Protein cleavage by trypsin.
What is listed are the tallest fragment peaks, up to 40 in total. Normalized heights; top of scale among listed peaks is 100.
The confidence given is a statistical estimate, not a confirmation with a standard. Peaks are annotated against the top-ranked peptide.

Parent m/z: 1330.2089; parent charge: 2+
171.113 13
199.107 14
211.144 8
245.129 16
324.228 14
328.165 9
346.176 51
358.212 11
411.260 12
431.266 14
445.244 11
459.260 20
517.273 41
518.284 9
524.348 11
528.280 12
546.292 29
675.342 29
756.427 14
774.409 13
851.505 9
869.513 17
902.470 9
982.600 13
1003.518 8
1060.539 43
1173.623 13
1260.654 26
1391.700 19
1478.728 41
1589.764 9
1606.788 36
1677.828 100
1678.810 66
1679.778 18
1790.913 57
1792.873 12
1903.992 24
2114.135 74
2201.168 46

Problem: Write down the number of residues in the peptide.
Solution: 26 amino acid residues.

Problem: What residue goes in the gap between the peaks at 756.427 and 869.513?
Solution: Gap: 113.086 | Match: leucine or isoleucine (L/I) | Residue mass: 113.084

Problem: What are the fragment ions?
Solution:
mz,ion
517.27,y5
675.34,y7
774.41,y8
902.47,y9
1003.52,y10
1060.54,y11
1173.62,y12
1260.65,y13
1391.70,y14
1478.73,y15
1606.79,y16
1677.83,y17
1790.91,y18
1903.99,y19
2114.14,y21
2201.17,y22
199.11,b2
346.18,b3
459.26,b4
546.29,b5
756.43,b7
869.51,b8
982.60,b9
1589.76,y16-NH3
328.17,b3-H2O
528.28,b5-H2O
851.51,b8-H2O
171.11,a2
431.27,a4
211.14,int. PL
245.13,int. PF
324.23,int. PLL
358.21,int. PFI
411.26,int. ISPL
445.24,int. PFIS

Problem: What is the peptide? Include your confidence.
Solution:
#1 TPFISPLLIAQSMSIGTQVGTPTSGR	almost certain, 99%

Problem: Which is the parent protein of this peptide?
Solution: Acrosin-binding protein (M1EBR2, Mustela putorius), residues 408 to 433 (other genes whose proteins hold it: 1).

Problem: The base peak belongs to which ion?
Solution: The peak at m/z 1677.828 is assigned to y17, which represents the last 17 residues (AQSMSIGTQVGTPTSGR), charge 1+.